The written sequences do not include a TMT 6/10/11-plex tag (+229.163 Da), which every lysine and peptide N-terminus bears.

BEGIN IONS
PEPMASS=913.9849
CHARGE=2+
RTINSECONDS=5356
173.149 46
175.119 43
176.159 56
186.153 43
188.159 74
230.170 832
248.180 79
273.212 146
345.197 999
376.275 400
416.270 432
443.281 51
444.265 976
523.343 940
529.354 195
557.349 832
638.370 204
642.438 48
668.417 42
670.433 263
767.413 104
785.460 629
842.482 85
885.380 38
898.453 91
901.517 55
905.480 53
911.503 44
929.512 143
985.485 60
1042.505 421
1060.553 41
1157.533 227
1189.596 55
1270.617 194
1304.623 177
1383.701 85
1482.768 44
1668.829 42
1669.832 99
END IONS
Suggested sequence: DVIIDGSMEDFK 0.99
Modified residues: only the fixed ones | Calculated monoisotopic mass: 1825.9537 Da | Error: +0.8 ppm | Cleavages seen: 11 of 11 | Order not shown by the fragments: none
Assignments: [(345.197, "b1"), (444.265, "b2"), (523.343, "y2"), (230.170, "intact tag"), (557.349, "b3"), (785.460, "b5"), (416.270, "a2"), (1042.505, "y7"), (376.275, "y1"), (670.433, "b4"), (1157.533, "y8"), (638.370, "y3"), (529.354, "a3"), (1270.617, "y9"), (1304.623, "b10"), (929.512, "b7"), (767.413, "y4"), (898.453, "y5"), (842.482, "b6"), (1383.701, "y10"), (985.485, "y6"), (1189.596, "b9"), (901.517, "a7"), (642.438, "a4"), (911.503, "b7-18"), (1482.768, "y11"), (1060.553, "b8")]

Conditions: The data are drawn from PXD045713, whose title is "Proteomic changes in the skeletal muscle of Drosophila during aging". Species of origin: Drosophila melanogaster. Sample conditions: run type: fraction series; strain: w1118; material: thorax (skeletal muscle), male; mixed conditions: age 1 week and 8 weeks; fraction: 8. Proteins were cut into peptides with trypsin. Acquisition details: instrument Orbitrap Fusion, fragmentation HCD.